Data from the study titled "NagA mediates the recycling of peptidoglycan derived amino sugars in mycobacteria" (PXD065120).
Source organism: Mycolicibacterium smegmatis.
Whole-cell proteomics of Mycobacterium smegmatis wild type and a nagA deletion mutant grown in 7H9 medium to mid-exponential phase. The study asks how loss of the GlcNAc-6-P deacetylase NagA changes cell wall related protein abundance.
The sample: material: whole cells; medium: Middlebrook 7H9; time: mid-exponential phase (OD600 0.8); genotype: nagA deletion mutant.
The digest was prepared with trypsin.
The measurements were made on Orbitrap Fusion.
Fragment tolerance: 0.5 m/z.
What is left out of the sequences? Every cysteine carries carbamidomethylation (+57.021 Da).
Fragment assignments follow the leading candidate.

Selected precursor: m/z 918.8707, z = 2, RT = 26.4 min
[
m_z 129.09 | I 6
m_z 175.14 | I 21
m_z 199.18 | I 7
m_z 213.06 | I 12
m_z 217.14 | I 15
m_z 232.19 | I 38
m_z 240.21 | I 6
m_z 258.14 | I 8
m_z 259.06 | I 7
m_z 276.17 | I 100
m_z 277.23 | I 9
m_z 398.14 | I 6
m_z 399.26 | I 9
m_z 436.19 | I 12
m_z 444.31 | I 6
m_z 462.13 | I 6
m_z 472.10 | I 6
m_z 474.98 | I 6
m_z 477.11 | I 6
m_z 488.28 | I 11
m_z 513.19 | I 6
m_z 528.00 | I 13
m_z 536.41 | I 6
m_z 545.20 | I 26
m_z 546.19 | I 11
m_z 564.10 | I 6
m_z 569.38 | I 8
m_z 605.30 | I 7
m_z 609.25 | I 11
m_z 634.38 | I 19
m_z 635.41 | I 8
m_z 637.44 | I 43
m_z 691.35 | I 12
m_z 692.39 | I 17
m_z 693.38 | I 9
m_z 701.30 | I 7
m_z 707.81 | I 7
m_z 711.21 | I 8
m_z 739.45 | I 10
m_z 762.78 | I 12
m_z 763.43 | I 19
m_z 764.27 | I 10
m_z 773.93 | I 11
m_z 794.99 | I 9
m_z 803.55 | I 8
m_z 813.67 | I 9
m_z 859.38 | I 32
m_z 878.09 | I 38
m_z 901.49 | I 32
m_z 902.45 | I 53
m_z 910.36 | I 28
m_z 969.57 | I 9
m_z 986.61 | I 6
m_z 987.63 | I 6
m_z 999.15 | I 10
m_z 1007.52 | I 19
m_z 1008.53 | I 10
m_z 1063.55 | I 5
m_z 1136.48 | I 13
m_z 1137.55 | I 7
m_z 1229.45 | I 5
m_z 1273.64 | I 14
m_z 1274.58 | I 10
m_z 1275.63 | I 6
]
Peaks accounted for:
- 175.14: y1
- 213.06: b2-H2O
- 258.14: y2-H2O
- 276.17: y2
- 399.26: b4-H2O
- 488.28: y4
- 545.20: y5
- 564.10: b5
- 637.44: y11(2+)
- 692.39: y6
- 693.38: y6 iso1
- 701.30: b6
- 739.45: y13(2+)
- 763.43: y7
- 764.27: y7 iso1
- 794.99: y14-H2O(2+)
- 1007.52: y9
- 1008.53: y9 iso1
- 1136.48: y10
- 1137.55: y10 iso1
- 1273.64: y11
- 1274.58: y11 iso1
Putative peptide: ETEGM(ox)HEDEAFGPDTR (secure)
Modified residues: oxidation on M5 | Calculated monoisotopic mass: 1835.7268 Da | Precursor mass error: +0.0 ppm | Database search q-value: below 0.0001 | Protein match: Enoyl-CoA hydratase EchA19 (echA19, A0R4Q3) | Protein positions: 222-237 | Observed mass: 1835.727 Da | Residues the ladder does not order: E1-E3, G4-M5, D8-E9, P13-D14